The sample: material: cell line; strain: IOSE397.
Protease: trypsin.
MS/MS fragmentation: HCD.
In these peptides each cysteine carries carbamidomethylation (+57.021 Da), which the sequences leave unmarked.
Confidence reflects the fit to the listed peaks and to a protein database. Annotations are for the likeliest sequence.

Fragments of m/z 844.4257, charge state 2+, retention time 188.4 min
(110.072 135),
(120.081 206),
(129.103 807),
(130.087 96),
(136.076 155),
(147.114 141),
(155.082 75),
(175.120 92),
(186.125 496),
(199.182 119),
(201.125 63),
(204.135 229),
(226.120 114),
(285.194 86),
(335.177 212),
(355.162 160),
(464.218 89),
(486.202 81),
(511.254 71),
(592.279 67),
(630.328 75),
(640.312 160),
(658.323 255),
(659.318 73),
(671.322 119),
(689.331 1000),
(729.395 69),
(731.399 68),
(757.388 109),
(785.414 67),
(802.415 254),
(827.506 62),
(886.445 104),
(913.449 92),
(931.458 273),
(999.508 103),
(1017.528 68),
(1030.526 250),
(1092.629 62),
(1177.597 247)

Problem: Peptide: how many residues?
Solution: Residues: 16.

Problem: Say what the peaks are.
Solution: 147.114 -> y1+ +K, 204.135 -> y2+ +G, 335.177 -> y3+ +M, 464.218 -> y4+ +E, 592.279 -> y6+ +GA, 689.331 -> y7+ +P, 802.415 -> y8+ +L, 931.458 -> y9+ +E, 1030.526 -> y10+ +V, 1177.597 -> y11+ +F, 731.399 -> y14++ +VGK, 511.254 -> b5+, 658.323 -> b6+ +F, 757.388 -> b7+ +V, 999.508 -> b9+ +EL, 129.103 -> y1-H2O+, 130.087 -> y1-NH3+, 186.125 -> y2-H2O+, 671.322 -> y7-H2O+, 913.449 -> y9-H2O+, 640.312 -> b6-H2O+, 630.328 -> a6+, 729.395 -> a7+, 155.082 -> PG internal, 226.120 -> PGA internal, 285.194 -> VGK internal, 355.162 -> PGAE internal, 486.202 -> PGAEM internal, 120.081 -> F immonium

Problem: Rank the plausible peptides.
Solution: (-17.03)-QDVGKFVELPGAEMGK
Posterior probability: 99%